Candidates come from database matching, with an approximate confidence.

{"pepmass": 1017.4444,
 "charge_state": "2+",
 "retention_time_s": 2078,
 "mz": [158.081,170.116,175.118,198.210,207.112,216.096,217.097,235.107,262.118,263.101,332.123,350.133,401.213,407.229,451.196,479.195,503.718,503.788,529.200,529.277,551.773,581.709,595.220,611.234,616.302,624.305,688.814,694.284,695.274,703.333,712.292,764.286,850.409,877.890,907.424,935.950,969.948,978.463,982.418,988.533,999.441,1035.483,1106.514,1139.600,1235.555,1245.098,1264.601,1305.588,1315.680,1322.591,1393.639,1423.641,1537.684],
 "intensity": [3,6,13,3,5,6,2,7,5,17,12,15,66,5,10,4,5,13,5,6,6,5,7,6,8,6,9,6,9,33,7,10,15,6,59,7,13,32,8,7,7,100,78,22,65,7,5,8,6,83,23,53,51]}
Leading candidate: FDSFNTSEAGAGFSSQPER
Probability correct: 99%
Not ruled out: none close
Calculated monoisotopic mass: 2032.8763 Da
Precursor error: -1.0 ppm
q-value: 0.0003
Residues the ladder does not order: F1-D2, P17-E18
Fragment ions: y1 175.118, y3 401.213, y4 529.277, y5 616.302, y6 703.333, y7 850.409, y8 907.424, y9 978.463, y10 1035.483, y11 1106.514, y12 1235.555, y13 1322.591, y14 1423.641, y15 1537.684, b2 263.101, b3 350.133, b6 712.292, y17-NH3^2+ 877.890, b3-H2O 332.123, b4-H2O 479.195, b6-H2O 694.284, a2 235.107, internal NT 216.096, internal FN 262.118, internal NT isotope 217.097

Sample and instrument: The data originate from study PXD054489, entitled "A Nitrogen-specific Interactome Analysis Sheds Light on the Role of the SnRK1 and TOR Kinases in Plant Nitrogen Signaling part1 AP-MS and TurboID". The sample derives from Arabidopsis thaliana. Recorded for this sample: strain: PSB-D cell culture; material: cell suspension culture cells. Digestion enzyme: trypsin. Run on Q Exactive.